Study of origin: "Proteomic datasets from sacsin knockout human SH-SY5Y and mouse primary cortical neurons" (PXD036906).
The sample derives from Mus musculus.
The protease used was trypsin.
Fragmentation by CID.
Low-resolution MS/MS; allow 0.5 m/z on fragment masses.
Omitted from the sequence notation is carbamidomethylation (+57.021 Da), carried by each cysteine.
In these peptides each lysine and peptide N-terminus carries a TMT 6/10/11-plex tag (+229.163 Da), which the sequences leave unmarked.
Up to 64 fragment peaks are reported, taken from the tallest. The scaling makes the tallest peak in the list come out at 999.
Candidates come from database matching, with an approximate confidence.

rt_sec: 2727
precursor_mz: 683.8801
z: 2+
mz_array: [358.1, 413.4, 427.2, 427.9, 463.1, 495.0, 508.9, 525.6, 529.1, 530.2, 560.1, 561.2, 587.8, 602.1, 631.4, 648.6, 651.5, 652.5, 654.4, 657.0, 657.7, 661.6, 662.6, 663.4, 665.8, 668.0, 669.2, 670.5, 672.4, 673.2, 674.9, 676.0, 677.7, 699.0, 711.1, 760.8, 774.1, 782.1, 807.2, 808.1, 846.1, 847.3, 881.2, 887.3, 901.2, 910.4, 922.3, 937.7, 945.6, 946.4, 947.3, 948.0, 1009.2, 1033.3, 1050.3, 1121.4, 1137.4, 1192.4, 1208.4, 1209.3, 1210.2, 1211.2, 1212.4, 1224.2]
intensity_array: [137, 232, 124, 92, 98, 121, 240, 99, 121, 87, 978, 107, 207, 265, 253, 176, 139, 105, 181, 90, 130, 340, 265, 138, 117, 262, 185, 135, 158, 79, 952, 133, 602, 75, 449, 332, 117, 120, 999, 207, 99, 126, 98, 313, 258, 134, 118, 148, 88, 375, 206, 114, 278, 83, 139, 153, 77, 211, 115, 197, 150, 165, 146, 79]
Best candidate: QSDLTLYAAR (confident)
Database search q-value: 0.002
Protein match: MKIAA0297 protein (Tecpr2, Q6ZQE1)
Taxon: Mus musculus
Precursor neutral mass: 1365.746 Da
Order not shown by the fragments: none
Explained peaks: 807.2 y7; 560.1 b3; 674.9 prec-H2O++; 887.3 b6; 1009.2 y9; 1192.4 b9; 808.1 y7 isotope; 1121.4 b8; 1050.3 b7; 358.1 b1; 922.3 y8; 774.1 b5; 561.2 b3 isotope; 1033.3 b7-NH3; 673.2 b4